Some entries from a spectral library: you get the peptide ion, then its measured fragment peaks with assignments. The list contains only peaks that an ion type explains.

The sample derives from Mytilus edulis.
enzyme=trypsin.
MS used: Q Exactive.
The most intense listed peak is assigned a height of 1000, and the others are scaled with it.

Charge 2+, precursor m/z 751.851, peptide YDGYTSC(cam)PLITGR
• mz:136.0753 int:1000 immonium Y
• mz:656.4069 int:878 y6
• mz:1004.5176 int:854 y9
• mz:903.4694 int:690 y8
• mz:336.1182 int:398 b3
• mz:816.4380 int:344 y7
• mz:279.0964 int:323 b2
• mz:1224.6007 int:302 y11
• mz:333.1872 int:277 y3
• mz:251.1014 int:190 a2
• mz:193.0963 int:135 GY-CO internal
• mz:1167.5730 int:132 y10
• mz:1339.6368 int:130 y12
• mz:446.2694 int:124 y4
• mz:175.1183 int:101 y1
• mz:232.1400 int:82 y2
• mz:133.0428 int:73 immonium C(cam)
• mz:211.1433 int:70 PL internal
• mz:322.1390 int:65 GYT internal
• mz:371.1753 int:64 C(cam)PL internal
• mz:183.1481 int:56 PL-CO internal
• mz:639.3744 int:54 y6-NH3
• mz:324.2276 int:50 PLI internal
• mz:221.0916 int:47 GY internal
• mz:308.1223 int:46 a3
• mz:265.1168 int:44 YT internal
• mz:559.3530 int:43 y5
• mz:437.1649 int:39 DGYT internal
• mz:248.0688 int:39 SC(cam) internal
• mz:986.5025 int:37 y9-H2O
• mz:318.1064 int:36 b3-H2O
• mz:158.0918 int:22 y1-NH3
• mz:408.7209 int:21 y7++
Est. probability: 99%

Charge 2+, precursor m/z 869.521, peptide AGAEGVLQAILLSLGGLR
• mz:1253.7981 int:1000 y12
• mz:1140.7089 int:938 y11
• mz:1012.6506 int:653 y10
• mz:828.5263 int:517 y8
• mz:941.6150 int:447 y9
• mz:1409.8956 int:267 y14
• mz:602.3605 int:245 y6
• mz:1123.6880 int:187 y11-NH3
• mz:715.4474 int:177 y7
• mz:175.1185 int:155 y1
• mz:171.1120 int:143 LG internal
• mz:183.1135 int:129 LS-H2O internal
• mz:345.2256 int:128 y3
• mz:402.2429 int:117 y4
• mz:200.1031 int:116 b3
• mz:201.1229 int:98 LS internal
Est. probability: 90%

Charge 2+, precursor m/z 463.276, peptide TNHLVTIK
• mz:86.0967 int:1000 immonium L/I
• mz:147.1125 int:556 y1
• mz:84.0811 int:541 immonium K-NH3
• mz:129.1021 int:533 y1-H2O
• mz:130.0862 int:481 y1-NH3
• mz:72.0812 int:394 immonium V
• mz:110.0713 int:372 immonium H
• mz:74.0604 int:257 a1
• mz:185.1646 int:235 LV-CO internal
• mz:353.1570 int:157 b3
• mz:355.7312 int:156 y6++
• mz:466.2391 int:122 b4
• mz:573.3950 int:119 y5
• mz:223.1542 int:115 HL-CO internal
• mz:336.1287 int:103 b3-NH3
• mz:199.0714 int:101 b2-NH3
• mz:251.1497 int:96 HL internal
• mz:361.2430 int:88 y3
• mz:648.3435 int:88 b6-H2O
• mz:460.3097 int:82 y4
• mz:260.1956 int:79 y2
• mz:449.2167 int:76 b4-NH3
• mz:213.1589 int:74 LV internal
• mz:710.4529 int:67 y6
• mz:454.7640 int:66 precursor-NH3++
• mz:87.0555 int:65 immonium N
• mz:412.7503 int:62 y7++
• mz:335.1449 int:60 b3-H2O
• mz:565.3096 int:59 b5
• mz:216.0982 int:57 b2
• mz:252.1073 int:33 NH internal
• mz:548.2837 int:31 b5-NH3
Est. probability: 99%